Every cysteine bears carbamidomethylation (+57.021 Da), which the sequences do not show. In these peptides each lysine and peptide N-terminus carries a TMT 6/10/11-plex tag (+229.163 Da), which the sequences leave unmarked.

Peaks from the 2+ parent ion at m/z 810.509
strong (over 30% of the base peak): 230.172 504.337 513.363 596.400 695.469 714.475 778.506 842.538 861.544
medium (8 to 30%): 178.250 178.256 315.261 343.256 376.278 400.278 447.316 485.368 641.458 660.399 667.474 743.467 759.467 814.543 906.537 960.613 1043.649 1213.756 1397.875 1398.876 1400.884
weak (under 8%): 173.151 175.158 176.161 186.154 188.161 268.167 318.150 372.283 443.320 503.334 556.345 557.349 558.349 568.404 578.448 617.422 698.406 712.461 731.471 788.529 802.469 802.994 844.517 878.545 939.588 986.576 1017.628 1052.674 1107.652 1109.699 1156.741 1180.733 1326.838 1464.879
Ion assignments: 376.28 (y1 +K), 447.32 (y2 +A), 504.34 (y3 +G), 617.42 (y4 +L), 714.48 (y5 +P), 861.54 (y6 +F), 960.61 (y7 +V), 1107.65 (y8 +M[Oxidation]), 343.26 (b1 +L), 400.28 (b2 +G), 513.36 (b3 +L), 660.40 (b4 +M[Oxidation]), 759.47 (b5 +V), 906.54 (b6 +F), 844.52 (y6-NH3), 1043.65 (y8-CH4SO), 1156.74 (y9-CH4SO), 1213.76 (y10-CH4SO), 596.40 (b4-CH4SO), 695.47 (b5-CH4SO), 842.54 (b6-CH4SO), 939.59 (b7-CH4SO), 1052.67 (b8-CH4SO), 1109.70 (b9-CH4SO), 1180.73 (b10-CH4SO), 315.26 (a1), 372.28 (a2), 485.37 (a3), 731.47 (a5), 878.55 (a6), 778.51 (p-CH4SO^2), 268.17 (int PLG), 318.15 (int GLM[Oxidation]), 230.17 (intact tag)
Putative peptide: LGLM[Oxidation]VFPLGAK (0.99)
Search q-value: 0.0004
Precursor neutral mass: 1619.003 Da
Residues the ladder does not order: none

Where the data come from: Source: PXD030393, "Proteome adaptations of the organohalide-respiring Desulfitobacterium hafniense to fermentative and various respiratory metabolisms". Species of origin: Desulfitobacterium hafniense DCB-2. Proteolysis was carried out with trypsin. Acquisition details: instrument Orbitrap Fusion Lumos, fragmentation HCD.